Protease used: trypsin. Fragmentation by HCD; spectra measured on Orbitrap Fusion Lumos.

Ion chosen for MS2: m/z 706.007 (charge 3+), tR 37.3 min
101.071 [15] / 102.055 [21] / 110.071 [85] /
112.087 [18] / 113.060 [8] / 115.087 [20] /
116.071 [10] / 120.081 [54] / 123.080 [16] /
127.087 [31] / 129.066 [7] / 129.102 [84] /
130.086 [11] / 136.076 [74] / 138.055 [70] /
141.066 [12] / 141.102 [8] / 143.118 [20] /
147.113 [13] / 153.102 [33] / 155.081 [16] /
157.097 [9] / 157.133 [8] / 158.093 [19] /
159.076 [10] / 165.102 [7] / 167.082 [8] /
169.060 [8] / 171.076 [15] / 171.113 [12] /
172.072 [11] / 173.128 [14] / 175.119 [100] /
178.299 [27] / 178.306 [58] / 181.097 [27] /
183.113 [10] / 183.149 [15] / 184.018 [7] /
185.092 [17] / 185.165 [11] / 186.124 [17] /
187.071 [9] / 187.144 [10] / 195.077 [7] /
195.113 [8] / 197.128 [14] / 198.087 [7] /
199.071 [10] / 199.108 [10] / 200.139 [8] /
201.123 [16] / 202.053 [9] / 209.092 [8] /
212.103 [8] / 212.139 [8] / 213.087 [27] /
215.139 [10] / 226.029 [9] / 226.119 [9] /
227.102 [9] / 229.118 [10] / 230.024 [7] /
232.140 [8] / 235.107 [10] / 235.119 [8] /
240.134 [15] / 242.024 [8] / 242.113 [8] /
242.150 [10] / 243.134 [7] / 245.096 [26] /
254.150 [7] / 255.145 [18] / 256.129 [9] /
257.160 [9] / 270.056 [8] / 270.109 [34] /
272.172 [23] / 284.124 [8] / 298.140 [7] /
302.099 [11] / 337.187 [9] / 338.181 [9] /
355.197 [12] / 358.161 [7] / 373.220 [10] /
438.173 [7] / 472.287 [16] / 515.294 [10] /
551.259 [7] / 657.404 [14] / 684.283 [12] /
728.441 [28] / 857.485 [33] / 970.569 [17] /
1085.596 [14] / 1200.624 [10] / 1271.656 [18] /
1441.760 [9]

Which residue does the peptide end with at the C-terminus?
Arginine (R)

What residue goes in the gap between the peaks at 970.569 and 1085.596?
The gap comes to 115.027. The residue that fits is aspartate (D), residue mass 115.027.

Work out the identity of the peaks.
y1 +R at 175.119, y2 +P at 272.172, y3 +T at 373.220, y4 +V at 472.287, y6 +GK at 657.404, y7 +A at 728.441, y8 +E at 857.485, y9 +I at 970.569, y10 +D at 1085.596, y11 +D at 1200.624, y12 +A at 1271.656, y14 +GL at 1441.760, y1-NH3 at 158.093, y2-NH3 at 255.145, b2-CH4SO at 155.081, Imm-E at 102.055, Imm-R-NH3 at 112.087

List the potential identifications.
AM[Oxidation]PM[Oxidation]PDGLADDIEAGKVTPR (99%)